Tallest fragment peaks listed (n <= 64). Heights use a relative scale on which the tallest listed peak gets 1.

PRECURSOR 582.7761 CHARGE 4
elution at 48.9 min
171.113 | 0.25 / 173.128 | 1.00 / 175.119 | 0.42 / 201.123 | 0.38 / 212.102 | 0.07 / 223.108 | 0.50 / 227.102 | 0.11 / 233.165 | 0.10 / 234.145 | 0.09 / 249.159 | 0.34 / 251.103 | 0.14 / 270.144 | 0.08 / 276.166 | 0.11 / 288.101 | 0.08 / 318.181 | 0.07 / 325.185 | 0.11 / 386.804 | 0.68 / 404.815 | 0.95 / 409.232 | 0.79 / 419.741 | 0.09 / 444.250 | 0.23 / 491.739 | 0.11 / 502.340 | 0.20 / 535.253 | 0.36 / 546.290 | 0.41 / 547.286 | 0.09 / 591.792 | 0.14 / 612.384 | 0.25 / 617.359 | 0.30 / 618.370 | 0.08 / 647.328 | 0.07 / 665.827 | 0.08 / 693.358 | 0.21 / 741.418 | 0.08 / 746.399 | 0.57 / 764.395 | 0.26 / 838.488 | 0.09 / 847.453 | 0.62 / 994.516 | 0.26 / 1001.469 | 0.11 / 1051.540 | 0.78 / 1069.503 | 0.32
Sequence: SLSYSSTSDAFLSSMAFHPHR
Estimated confidence: 90%
Molecular formula: C102H150N28O33S; Bond coverage: 9 of 20; From protein: Target of rapamycin complex 1 subunit KOG1 (KOG1, P38873); Taxon: Saccharomyces cerevisiae; Order taken from the database: S1-L2, S3-F11, S14-M15, P19-H20
Annotation:
171.113 | 0.25 "?" / 173.128 | 1.00 "a_2" / 175.119 | 0.42 "y_1" / 201.123 | 0.38 "b_2" / 212.102 | 0.07 "?" / 223.108 | 0.50 "?" / 227.102 | 0.11 "?" / 233.165 | 0.10 "?" / 234.145 | 0.09 "?" / 249.159 | 0.34 "?" / 251.103 | 0.14 "?" / 270.144 | 0.08 "b_3-H2O" / 276.166 | 0.11 "?" / 288.101 | 0.08 "?" / 318.181 | 0.07 "?" / 325.185 | 0.11 "?" / 386.804 | 0.68 "?" / 404.815 | 0.95 "?" / 409.232 | 0.79 "y_3" / 419.741 | 0.09 "?" / 444.250 | 0.23 "?" / 491.739 | 0.11 "y_8++" / 502.340 | 0.20 "?" / 535.253 | 0.36 "y_9++" / 546.290 | 0.41 "y_4" / 547.286 | 0.09 "?" / 591.792 | 0.14 "y_10++" / 612.384 | 0.25 "?" / 617.359 | 0.30 "?" / 618.370 | 0.08 "?" / 647.328 | 0.07 "?" / 665.827 | 0.08 "?" / 693.358 | 0.21 "y_5" / 741.418 | 0.08 "?" / 746.399 | 0.57 "?" / 764.395 | 0.26 "y_6" / 838.488 | 0.09 "?" / 847.453 | 0.62 "?" / 994.516 | 0.26 "?" / 1001.469 | 0.11 "?" / 1051.540 | 0.78 "?" / 1069.503 | 0.32 "y_9"

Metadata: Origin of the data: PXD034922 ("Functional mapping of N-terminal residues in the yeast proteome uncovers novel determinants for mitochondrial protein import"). The material is from Saccharomyces cerevisiae. The sample: strain: BY4741; material: cells; genotype: ARD1-protein A tagged; treatment: bait Ard1p (NatA); extract: IgG affinity purification of translating ribosomes (sel-TRAP). The sample was digested using trypsin. Instrument = Q Exactive; fragmentation = HCD.